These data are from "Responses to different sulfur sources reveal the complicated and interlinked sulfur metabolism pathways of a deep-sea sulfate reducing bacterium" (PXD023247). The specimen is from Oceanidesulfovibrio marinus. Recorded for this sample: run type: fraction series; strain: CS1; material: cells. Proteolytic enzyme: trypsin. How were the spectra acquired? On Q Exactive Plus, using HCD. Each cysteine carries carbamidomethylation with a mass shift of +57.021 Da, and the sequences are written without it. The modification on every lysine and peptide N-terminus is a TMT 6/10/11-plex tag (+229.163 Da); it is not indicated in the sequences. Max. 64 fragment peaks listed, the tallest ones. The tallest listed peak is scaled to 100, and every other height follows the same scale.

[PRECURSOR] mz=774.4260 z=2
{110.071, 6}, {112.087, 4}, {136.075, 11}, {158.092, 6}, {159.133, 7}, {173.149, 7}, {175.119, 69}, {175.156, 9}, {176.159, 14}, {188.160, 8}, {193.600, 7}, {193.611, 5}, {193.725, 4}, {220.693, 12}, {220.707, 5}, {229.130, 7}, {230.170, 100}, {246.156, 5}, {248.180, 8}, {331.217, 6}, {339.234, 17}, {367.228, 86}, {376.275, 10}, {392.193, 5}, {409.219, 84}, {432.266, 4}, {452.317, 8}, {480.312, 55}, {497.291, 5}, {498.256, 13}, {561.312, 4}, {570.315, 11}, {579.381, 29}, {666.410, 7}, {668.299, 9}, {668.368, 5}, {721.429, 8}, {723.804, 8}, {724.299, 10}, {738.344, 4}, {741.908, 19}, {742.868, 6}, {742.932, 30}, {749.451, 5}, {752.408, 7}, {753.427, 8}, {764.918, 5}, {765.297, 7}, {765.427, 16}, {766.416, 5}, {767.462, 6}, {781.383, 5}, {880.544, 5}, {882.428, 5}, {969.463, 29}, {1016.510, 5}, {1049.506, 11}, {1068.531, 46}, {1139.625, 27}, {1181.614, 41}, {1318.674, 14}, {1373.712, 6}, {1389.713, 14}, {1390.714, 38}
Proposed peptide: HIVSTLGSDYAR
Reliability: firm
Other possibilities: none
Modifications: only the fixed ones
Formula: C65[13C]4H111N18[15N]O21
Monoisotopic mass: 1546.8306 Da
Precursor mass error: +4.4 ppm
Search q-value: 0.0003
Protein: Alpha-1,4 glucan phosphorylase (DQK91_00720, A0A6P1ZKK9)
Location: 43-54
Explained peaks:
immonium H 110.07
immonium R-NH3 112.09
immonium Y 136.08
y1-NH3 158.09
y1 175.12
y2-NH3 229.13
intact tag 230.17
y2 246.16
a1 339.23
b1 367.23
y3-NH3 392.19
y3 409.22
a2 452.32
b2 480.31
b9-H2O++ 561.31
b9++ 570.32
b3 579.38
b4 666.41
y6 668.30
b5-H2O 749.45
b5 767.46
y7 781.38
b6 880.54
y8 882.43
y9 969.46
y10 1068.53
b9 1139.63
y11 1181.61